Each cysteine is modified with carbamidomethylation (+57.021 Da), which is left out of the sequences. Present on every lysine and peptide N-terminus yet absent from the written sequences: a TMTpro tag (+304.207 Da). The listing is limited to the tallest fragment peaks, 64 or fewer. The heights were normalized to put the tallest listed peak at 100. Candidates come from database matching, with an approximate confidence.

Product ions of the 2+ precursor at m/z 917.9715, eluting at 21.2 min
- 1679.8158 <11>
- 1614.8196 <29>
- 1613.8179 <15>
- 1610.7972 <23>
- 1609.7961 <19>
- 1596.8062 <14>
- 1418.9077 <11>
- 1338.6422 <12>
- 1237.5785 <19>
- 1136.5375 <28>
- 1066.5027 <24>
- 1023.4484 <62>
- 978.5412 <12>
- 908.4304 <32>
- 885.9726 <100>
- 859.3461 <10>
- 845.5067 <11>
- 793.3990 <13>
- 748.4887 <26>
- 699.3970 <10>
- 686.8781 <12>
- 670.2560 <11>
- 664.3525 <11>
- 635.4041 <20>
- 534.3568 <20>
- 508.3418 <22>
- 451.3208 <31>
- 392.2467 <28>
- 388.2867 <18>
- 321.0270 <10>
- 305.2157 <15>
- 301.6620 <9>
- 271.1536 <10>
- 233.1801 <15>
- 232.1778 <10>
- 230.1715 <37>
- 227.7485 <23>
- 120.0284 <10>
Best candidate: SGTNEDDLTM(ox)K - almost certain
Modified residues: oxidation on M10
Molecular formula: C63[13C]14H129N15[15N]4O29S
Theoretical neutral mass: 1833.9275 Da
Error: +0.5 ppm
Backbone bonds with an ion: 8 of 10
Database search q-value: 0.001
Protein match: DNA-directed RNA polymerase III subunit RPC1 (POLR3A, O14802)
Location: 272-282
Protein's organism: Homo sapiens
Stretches of unproven order: G2-N4
Assigned peaks:
- 1679.8158 <11> (unknown)
- 1614.8196 <29> (unknown)
- 1613.8179 <15> (unknown)
- 1610.7972 <23> (unknown)
- 1609.7961 <19> (unknown)
- 1596.8062 <14> (unknown)
- 1418.9077 <11> (unknown)
- 1338.6422 <12> (unknown)
- 1237.5785 <19> (b9)
- 1136.5375 <28> (b8)
- 1066.5027 <24> (unknown)
- 1023.4484 <62> (b7)
- 978.5412 <12> (y6-CH4SO)
- 908.4304 <32> (b6)
- 885.9726 <100> (parent-CH4SO²⁺)
- 859.3461 <10> (unknown)
- 845.5067 <11> (unknown)
- 793.3990 <13> (b5)
- 748.4887 <26> (y4-CH4SO)
- 699.3970 <10> (y3)
- 686.8781 <12> (unknown)
- 670.2560 <11> (unknown)
- 664.3525 <11> (b4)
- 635.4041 <20> (y3-CH4SO)
- 534.3568 <20> (y2-CH4SO)
- 508.3418 <22> (unknown)
- 451.3208 <31> (y1)
- 392.2467 <28> (b1)
- 388.2867 <18> (unknown)
- 321.0270 <10> (unknown)
- 305.2157 <15> (tag ion)
- 301.6620 <9> (unknown)
- 271.1536 <10> (unknown)
- 233.1801 <15> (unknown)
- 232.1778 <10> (unknown)
- 230.1715 <37> (unknown)
- 227.7485 <23> (unknown)
- 120.0284 <10> (unknown)

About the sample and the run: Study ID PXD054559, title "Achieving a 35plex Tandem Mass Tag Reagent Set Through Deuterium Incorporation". Sample organism: Homo sapiens. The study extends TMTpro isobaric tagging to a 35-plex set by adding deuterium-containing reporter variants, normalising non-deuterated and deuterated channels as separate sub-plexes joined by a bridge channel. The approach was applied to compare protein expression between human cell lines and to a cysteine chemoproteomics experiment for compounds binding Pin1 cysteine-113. Sample details: material: cells. Cleavage enzyme: trypsin. The fragments were produced by HCD.